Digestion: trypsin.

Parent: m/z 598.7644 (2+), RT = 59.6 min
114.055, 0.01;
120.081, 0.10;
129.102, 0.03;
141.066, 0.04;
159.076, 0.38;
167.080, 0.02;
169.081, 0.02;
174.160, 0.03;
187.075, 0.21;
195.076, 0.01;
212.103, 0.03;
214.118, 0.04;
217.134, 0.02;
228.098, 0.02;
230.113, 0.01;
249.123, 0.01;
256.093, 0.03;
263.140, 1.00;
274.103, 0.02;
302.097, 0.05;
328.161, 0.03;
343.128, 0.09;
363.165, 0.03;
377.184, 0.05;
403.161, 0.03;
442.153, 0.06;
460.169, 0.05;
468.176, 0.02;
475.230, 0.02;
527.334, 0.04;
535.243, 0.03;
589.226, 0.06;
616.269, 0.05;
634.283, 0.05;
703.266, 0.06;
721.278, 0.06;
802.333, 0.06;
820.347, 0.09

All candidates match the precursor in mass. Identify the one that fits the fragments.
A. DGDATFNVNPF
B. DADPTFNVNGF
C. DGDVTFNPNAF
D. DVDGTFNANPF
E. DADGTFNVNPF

Candidate E: DADGTFNVNPF.

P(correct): 0.99
Annotated peaks:
120.081 → imm F
159.076 → a2
187.075 → b2
212.103 → NP internal
214.118 → NV internal
249.123 → TF internal
263.140 → y2
274.103 → a3
302.097 → b3
328.161 → NVN internal
363.165 → TFN internal
377.184 → y3
442.153 → b5-18
460.169 → b5
475.230 → FNVN internal
589.226 → b6-18
703.266 → b7-18
721.278 → b7
802.333 → b8-18
820.347 → b8